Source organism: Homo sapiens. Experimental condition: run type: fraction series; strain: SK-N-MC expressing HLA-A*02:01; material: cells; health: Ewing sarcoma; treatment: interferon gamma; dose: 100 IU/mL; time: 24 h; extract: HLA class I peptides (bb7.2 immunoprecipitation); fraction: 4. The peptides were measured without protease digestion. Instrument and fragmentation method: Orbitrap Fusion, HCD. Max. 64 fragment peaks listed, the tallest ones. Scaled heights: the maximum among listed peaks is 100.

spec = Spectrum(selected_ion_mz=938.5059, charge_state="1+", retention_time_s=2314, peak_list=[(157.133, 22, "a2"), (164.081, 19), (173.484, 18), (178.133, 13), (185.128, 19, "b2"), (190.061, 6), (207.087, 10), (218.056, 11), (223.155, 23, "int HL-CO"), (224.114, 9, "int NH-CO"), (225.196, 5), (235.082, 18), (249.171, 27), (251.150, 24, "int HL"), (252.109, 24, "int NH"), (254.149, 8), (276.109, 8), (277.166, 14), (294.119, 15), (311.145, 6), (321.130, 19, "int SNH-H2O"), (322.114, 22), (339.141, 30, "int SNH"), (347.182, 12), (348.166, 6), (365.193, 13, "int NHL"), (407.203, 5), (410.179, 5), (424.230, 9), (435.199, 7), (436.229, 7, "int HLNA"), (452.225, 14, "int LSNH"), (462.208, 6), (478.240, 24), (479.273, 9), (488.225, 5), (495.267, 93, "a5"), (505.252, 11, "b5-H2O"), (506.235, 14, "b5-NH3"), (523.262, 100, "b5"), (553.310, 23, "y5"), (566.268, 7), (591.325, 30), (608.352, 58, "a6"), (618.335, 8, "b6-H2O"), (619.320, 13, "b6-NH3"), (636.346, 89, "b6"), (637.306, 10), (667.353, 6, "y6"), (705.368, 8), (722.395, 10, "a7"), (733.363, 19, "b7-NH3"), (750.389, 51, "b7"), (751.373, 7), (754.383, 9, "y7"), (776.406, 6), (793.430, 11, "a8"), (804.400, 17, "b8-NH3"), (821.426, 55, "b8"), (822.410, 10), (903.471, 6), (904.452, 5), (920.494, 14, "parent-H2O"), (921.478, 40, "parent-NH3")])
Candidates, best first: {"ALSNHLNAV": 0.99}
Chemical formula: C40H67N13O13; Species: Homo sapiens; Observed mass: 937.499 Da